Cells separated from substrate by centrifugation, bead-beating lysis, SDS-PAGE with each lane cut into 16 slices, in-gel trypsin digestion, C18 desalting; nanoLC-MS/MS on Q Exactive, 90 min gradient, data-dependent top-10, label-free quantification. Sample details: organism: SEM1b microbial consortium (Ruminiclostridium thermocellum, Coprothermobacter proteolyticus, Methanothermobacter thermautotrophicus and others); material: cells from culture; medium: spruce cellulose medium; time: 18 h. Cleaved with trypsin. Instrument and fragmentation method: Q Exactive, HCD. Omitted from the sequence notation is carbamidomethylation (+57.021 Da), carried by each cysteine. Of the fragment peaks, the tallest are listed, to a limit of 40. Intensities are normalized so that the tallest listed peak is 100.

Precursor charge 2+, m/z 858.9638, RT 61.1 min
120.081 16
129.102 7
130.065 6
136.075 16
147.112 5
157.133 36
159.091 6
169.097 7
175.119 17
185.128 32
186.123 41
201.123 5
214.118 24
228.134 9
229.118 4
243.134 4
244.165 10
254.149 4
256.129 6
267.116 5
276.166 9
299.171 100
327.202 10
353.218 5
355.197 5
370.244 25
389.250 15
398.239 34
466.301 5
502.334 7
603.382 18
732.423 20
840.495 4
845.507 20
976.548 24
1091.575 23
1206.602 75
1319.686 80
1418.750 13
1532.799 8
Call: AINVIDDMLETIITR (very high)
Molecular formula: C74H129N19O25S; Calculated monoisotopic mass: 1715.9128 Da; Intensity explained: 86%; Bonds covered: 13 of 14; Taxon: Acetivibrio thermocellus; Measured neutral mass: 1715.913 Da
Annotation: [(175.119, "y(1)"), (276.166, "y(2)"), (389.250, "y(3)"), (502.334, "y(4)"), (603.382, "y(5)"), (732.423, "y(6)"), (845.507, "y(7)"), (976.548, "y(8)"), (1091.575, "y(9)"), (1206.602, "y(10)"), (1319.686, "y(11)"), (1418.750, "y(12)"), (1532.799, "y(13)"), (185.128, "b(2)"), (299.171, "b(3)"), (398.239, "b(4)"), (157.133, "a(2)"), (370.244, "a(4)"), (186.123, "int. NV-CO"), (201.123, "int. ID-CO"), (214.118, "int. NV"), (228.134, "int. IN"), (229.118, "int. ID"), (243.134, "int. LE"), (327.202, "int. INV")]